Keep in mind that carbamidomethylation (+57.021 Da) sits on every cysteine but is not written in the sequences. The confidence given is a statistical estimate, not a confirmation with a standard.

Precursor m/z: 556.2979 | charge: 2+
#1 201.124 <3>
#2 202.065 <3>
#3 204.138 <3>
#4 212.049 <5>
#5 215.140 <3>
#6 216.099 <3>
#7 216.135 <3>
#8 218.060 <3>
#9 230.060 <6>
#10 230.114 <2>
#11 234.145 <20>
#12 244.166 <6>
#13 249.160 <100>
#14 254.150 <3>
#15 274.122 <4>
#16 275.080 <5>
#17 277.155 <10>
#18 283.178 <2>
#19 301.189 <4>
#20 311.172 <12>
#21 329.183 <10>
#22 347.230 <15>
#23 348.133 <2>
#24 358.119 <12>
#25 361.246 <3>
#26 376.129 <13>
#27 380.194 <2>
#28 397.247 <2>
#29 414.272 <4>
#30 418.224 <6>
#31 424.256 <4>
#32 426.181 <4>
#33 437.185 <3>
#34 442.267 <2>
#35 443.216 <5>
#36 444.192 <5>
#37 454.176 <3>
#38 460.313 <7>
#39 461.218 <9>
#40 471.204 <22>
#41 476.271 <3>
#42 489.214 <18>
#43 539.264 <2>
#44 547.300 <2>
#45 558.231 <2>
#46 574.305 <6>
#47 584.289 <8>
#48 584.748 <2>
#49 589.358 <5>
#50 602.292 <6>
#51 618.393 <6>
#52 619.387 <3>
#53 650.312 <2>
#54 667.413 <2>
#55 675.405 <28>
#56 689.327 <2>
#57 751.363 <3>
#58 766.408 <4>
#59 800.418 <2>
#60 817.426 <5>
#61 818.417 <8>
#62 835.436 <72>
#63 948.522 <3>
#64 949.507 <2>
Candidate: YICGGTLISK [99%]
Formula: C49H82N12O15S
Precursor error: +6.2 ppm
Matched intensity: 62%
Bonds covered: 6 of 9
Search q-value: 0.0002
Neutral mass: 1110.581 Da
Order taken from the database: G4-T6, S9-K10
Identified fragments: IS internal (201.124) | TL internal (215.140) | GGT internal (216.099) | y(2)-H2O (216.135) | CG internal (218.060) | y(2) (234.145) | a(2) (249.160) | IC internal (274.122) | CGG internal (275.080) | b(2) (277.155) | GGTL internal (329.183) | y(3) (347.230) | CGGT internal (376.129) | y(8)^2 (418.224) | b(3) (437.185) | y(4) (460.313) | y(7) (675.405) | y(8)-H2O (817.426) | y(8)-NH3 (818.417) | y(8) (835.436) | y(9) (948.522)

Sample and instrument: Sample species: Galleria mellonella. Conditions of this sample: material: saliva; time: larva; medium: beeswax. Peptides were produced with trypsin as the protease. Analysis was carried out on Q Exactive HF.